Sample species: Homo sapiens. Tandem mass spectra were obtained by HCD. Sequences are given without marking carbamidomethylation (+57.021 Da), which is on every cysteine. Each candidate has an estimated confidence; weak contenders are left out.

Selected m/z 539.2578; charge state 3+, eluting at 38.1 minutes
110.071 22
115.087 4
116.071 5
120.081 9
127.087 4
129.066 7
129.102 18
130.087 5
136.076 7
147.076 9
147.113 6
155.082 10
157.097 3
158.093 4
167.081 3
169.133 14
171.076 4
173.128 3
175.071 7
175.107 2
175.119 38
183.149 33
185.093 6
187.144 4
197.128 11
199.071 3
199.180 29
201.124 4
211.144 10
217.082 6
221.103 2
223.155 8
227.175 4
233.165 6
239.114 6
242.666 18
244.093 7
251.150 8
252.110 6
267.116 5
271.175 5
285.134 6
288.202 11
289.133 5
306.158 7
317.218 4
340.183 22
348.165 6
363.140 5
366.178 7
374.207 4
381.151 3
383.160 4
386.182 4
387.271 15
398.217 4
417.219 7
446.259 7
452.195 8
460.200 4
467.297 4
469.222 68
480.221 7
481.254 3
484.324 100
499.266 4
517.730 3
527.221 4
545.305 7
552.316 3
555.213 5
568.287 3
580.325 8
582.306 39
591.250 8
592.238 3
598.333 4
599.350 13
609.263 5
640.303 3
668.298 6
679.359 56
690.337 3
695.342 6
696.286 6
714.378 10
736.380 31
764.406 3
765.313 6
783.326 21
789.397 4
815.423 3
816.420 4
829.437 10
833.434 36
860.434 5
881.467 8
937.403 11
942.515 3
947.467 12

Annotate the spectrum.
y1 +R 175.119
y2 +M 306.158
y3 +Y 469.222
y4 +I 582.306
y5 +P 679.359
y5 2+ 340.183
y6 +G 736.380
y7 +P 833.434
y7 2+ 417.219
b2 +SS 175.071
b5 +ENH 555.213
b6 +L 668.298
b7 +D 783.326
b9 +PG 937.403
b10 2+ +P 517.730
y1-NH3 158.093
y2-NH3 289.133
y3-NH3 452.195
b7-H2O 765.313
b7-H2O 2+ 383.160
b9-H2O 2+ 460.200
a2 147.076
a5 527.221
a6 640.303
int(PG-CO) 127.087
int(PG) 155.082
int(PI-CO) 183.149
int(SE-H2O) 199.071
int(PI) 211.144
int(SE) 217.082
int(HL-CO) 223.155
int(EN) 244.093
int(HL) 251.150
int(NH) 252.110
int(ENH-H2O) 363.140
int(HLD) 366.178
int(PIY) 374.207
int(ENH) 381.151
int(NHLD) 480.221
H immonium 110.071
Y immonium 136.076

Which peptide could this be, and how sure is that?
- SSENHLDPGPIYMR (prob. 0.99)

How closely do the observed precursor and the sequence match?
With a calculated m/z of 539.2560, the error comes to +3.4 ppm.

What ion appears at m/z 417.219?
m/z: 417.219 | Ion: y7 2+ | Description: the last 7 residues (PGPIYMR), charge 2+

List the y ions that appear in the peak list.
y1, y2, y3, y4, y5, y6 and y7.

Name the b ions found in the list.
b2, b5, b6, b7, b9 and b10.